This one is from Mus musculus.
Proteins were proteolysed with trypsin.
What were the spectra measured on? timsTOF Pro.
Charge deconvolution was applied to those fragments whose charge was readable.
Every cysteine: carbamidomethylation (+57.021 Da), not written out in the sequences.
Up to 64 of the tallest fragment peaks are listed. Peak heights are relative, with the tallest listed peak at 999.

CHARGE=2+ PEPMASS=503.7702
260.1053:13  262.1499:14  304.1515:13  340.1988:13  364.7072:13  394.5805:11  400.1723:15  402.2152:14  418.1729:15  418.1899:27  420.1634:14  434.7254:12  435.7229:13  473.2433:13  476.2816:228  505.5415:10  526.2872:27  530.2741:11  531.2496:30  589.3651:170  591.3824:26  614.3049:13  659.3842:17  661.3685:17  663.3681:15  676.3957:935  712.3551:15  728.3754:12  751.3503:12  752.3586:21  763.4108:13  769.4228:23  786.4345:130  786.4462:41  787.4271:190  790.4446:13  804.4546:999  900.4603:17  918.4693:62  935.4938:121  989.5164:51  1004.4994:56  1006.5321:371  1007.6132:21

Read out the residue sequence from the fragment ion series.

The uncharged mass of the precursor at m/z 503.7702 (2+) is 1005.526 Da.

y series, read from the C-terminus, starting from water plus a proton (19.018):
y2 262.1499: +243.1321 = a gap that could be D + K, or R + S
y 476.2816: +214.1317 = a gap that could be L/I + T
y 589.3651: +113.0835 = L/I
y 676.3957: +87.0306 = S
y 804.4546: +128.0589 = Q
y 935.4938: +131.0392 = M
MH+ exceeds the last y ion by 71.04, corresponding to A

That gives AMQSL[gap 214.1317][gap 243.1321]; these steps do not settle the rest. Each L may be isoleucine.

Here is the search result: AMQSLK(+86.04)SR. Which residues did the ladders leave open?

K(+86.04) accounts for the 214.1317 gap (calc. 214.132).
SR accounts for the 243.1321 gap (calc. 243.133).
Calculated mass 1005.528 Da; observed 1005.526 Da.

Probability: 90%
Peaks accounted for: {"y6": 804.4546, "y5": 676.3957, "precursor": 1006.5321, "y3": 476.2816, "y6-NH3": 787.4271, "y4": 589.3651, "y7": 935.4938, "y7-NH3": 918.4693, "y6-H2O": 786.4462, "b4": 418.1729, "y2": 262.1499, "internal MQ": 260.1053}